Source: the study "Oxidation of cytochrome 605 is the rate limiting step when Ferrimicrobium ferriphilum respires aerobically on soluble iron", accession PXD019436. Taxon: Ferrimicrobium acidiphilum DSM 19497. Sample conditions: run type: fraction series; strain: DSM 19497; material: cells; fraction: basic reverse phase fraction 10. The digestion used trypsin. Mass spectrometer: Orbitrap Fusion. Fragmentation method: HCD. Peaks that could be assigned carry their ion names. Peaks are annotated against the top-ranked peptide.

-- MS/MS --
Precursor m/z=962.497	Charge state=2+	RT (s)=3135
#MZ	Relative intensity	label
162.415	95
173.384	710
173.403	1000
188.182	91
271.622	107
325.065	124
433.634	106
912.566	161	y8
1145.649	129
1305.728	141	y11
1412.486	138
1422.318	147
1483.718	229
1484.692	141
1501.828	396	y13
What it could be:
- AM[Oxidation]GFPVDMFPVLFAIPR, probability 0.55
- none of these, probability 0.45
Neutral mass: 1922.979 Da